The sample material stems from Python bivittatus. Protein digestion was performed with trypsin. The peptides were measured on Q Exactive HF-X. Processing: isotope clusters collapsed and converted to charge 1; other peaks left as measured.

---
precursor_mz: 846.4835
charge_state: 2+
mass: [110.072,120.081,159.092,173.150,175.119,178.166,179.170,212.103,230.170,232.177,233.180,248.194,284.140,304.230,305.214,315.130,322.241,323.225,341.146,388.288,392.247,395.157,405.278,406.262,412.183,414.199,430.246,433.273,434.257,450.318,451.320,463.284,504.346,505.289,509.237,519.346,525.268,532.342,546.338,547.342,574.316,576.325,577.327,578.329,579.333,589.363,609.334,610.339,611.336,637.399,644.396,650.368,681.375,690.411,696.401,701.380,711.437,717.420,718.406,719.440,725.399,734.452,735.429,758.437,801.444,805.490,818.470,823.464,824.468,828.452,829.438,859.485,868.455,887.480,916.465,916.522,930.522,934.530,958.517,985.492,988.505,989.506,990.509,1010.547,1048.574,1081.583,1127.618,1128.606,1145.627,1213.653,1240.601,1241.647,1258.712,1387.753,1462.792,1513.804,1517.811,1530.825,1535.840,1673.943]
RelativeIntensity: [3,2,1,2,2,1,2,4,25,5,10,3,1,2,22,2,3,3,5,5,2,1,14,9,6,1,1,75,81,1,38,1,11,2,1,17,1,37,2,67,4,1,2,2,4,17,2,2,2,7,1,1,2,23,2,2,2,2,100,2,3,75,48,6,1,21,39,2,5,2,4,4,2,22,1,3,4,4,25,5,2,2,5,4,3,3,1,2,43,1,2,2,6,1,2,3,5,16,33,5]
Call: [TMTpro]-EIPNEAPWK[TMTpro] - 0.99
Elemental formula: C66[13C]14H124N14[15N]4O21 | Calculated monoisotopic mass: 1690.9540 Da | Cleavages seen: 8 of 8 | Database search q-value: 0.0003 | Residues the ladder does not order: none
Marked peaks: 451.320 [y1] | 637.399 [y2] | 734.452 [y3] | 805.490 [y4] | 934.530 [y5] | 1048.574 [y6] | 1145.627 [y7] | 1258.712 [y8] | 434.257 [b1] | 547.342 [b2] | 644.396 [b3] | 758.437 [b4] | 887.480 [b5] | 958.517 [b6] | 1241.647 [b8] | 717.420 [y3-NH3] | 916.522 [y5-H2O] | 1127.618 [y7-H2O] | 1128.606 [y7-NH3] | 406.262 [a1] | 519.346 [a2] | 859.485 [a5] | 930.522 [a6] | 1213.653 [a8] | 212.103 [PN internal] | 284.140 [PW internal] | 315.130 [NEA internal] | 341.146 [PNE internal] | 412.183 [PNEA internal] | 509.237 [PNEAP internal] | 159.092 [imm(W)] | 305.214 [intact tag]